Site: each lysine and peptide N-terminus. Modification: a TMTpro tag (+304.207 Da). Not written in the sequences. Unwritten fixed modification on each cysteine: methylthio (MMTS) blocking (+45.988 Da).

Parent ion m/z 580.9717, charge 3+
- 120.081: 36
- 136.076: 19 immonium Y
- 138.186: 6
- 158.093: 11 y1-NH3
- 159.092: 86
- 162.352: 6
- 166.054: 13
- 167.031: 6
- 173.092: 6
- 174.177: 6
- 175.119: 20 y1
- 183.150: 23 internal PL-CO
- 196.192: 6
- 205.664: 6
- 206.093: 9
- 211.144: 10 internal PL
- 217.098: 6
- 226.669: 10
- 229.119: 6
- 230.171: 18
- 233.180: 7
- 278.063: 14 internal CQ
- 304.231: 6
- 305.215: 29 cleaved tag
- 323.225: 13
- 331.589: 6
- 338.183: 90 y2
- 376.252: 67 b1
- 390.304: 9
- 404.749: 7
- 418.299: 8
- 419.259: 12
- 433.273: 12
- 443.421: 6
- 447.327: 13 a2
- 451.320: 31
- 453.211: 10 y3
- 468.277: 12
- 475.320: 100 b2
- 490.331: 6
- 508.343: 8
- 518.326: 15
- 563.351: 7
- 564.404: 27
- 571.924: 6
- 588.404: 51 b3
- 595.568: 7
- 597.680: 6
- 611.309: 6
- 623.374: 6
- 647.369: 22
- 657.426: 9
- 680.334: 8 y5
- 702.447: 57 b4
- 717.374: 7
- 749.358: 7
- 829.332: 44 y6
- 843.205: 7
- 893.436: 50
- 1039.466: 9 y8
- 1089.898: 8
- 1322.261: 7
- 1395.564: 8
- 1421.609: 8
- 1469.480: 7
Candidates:
#1 AVLNPLCQVDYR (99%)
Modified residues: only the fixed ones | Formula: C70[13C]7H126N18[15N]2O21S2 | Theoretical neutral mass: 1739.9023 Da | Precursor mass error: -5.2 ppm | Order taken from the database: P5-L6, Q8-V9

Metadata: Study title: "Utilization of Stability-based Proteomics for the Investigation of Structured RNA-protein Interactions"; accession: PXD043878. The sample was obtained from Homo sapiens. Conditions of this sample: strain: LNCaP; material: nuclear lysate. Digestion protease: trypsin. Instrument: Orbitrap Exploris 480 (fragmentation by HCD).